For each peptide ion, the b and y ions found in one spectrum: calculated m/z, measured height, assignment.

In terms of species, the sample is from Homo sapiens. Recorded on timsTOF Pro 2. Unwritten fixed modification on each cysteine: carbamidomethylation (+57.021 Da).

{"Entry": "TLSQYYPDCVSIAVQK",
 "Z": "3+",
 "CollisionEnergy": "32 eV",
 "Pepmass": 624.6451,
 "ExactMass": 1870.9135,
 "ions": [[275.171, 58, "y2"], [374.240, 46, "y3"], [445.277, 63, "y4"], [558.361, 82, "y5"], [558.790, 35, "y10++"], [593.293, 78, "b5"], [640.321, 57, "y11++"], [645.393, 100, "y6"], [744.461, 13, "y7"], [756.356, 31, "b6"], [904.492, 27, "y8"], [968.436, 27, "b8"], [1019.519, 29, "y9"], [1116.572, 69, "y10"], [1128.467, 21, "b9"]]}

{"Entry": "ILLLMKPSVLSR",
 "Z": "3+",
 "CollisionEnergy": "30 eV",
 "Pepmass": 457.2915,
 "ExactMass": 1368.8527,
 "ions": [[227.175, 32, "b2"], [375.235, 54, "y3"], [459.265, 32, "y8++"], [515.807, 49, "y9++"], [561.336, 31, "y5"], [572.350, 51, "y10++"], [598.378, 26, "b11++"], [628.892, 42, "y11++"], [658.388, 100, "y6"], [786.483, 42, "y7"], [917.524, 44, "y8"], [1030.608, 41, "y9"]]}

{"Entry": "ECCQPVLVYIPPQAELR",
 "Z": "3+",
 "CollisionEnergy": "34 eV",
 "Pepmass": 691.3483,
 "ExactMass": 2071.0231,
 "ions": [[288.203, 8, "y2"], [290.081, 19, "b2"], [357.201, 24, "y6++"], [405.727, 47, "y7++"], [417.246, 10, "y3"], [450.111, 10, "b3"], [462.269, 15, "y8++"], [488.283, 10, "y4"], [543.801, 11, "y9++"], [578.170, 15, "b4"], [616.341, 10, "y5"], [649.877, 9, "y11++"], [675.223, 10, "b5"], [713.394, 25, "y6"], [774.291, 19, "b6"], [810.447, 100, "y7"], [887.375, 20, "b7"], [923.531, 7, "y8"], [986.443, 17, "b8"], [1086.594, 13, "y9"], [1149.507, 11, "b9"], [1185.663, 5, "y10"], [1262.591, 3, "b10"], [1298.747, 4, "y11"]]}